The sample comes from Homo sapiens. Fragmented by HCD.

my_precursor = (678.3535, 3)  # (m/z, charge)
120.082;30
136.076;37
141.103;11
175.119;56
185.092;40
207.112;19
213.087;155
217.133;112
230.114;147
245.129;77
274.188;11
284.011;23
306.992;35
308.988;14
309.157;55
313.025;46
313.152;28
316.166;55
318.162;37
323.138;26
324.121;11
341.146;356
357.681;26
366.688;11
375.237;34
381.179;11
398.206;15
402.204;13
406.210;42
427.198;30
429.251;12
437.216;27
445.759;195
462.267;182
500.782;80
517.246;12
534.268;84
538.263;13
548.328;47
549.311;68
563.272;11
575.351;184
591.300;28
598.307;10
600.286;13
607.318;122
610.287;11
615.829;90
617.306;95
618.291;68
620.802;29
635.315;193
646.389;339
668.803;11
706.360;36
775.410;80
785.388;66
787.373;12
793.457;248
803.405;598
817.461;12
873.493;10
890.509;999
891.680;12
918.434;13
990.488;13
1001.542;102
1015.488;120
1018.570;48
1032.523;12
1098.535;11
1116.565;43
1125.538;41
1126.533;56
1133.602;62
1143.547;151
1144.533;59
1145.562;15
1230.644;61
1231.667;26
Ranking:
- PPPNQTPAPDQPFALSTVR: 99%
Modified residues: none
Theoretical neutral mass: 2032.0378 Da
Matched intensity: 87%
Bond coverage: 14 of 18
Protein match: Holocytochrome c-type synthase (HCCS, P53701)
Organism: Homo sapiens
Neutral mass: 2032.039 Da
Order not shown by the fragments: P1-N4, P7-A8
Fragment ions: 175.119 y1 | 274.188 y2 | 375.237 y3 | 462.267 y4 | 575.351 y5 | 646.389 y6 | 793.457 y7 | 890.509 y8 | 445.759 y8++ | 1018.570 y9 | 1133.602 y10 | 1230.644 y11 | 615.829 y11++ | 406.210 b4 | 534.268 b5 | 635.315 b6 | 803.405 b8 | 1015.488 b10 | 1143.547 b11 | 873.493 y8-NH3 | 1001.542 y9-NH3 | 500.782 y9-H2O++ | 1116.565 y10-NH3 | 607.318 y11-NH3++ | 517.246 b5-NH3 | 617.306 b6-H2O | 618.291 b6-NH3 | 785.388 b8-H2O | 1125.538 b11-H2O | 775.410 a8 | 185.092 internal PD-CO | 213.087 internal PD | 217.133 internal PF-CO | 230.114 internal QT | 245.129 internal PF | 309.157 internal PPN | 316.166 internal PFA | 341.146 internal PDQ | 381.179 internal PAPD | 398.206 internal QTPA | 429.251 internal PFAL | 437.216 internal PPNQ | 538.263 internal PPNQT | 120.082 F immonium | 1126.533 b11-H2O 13C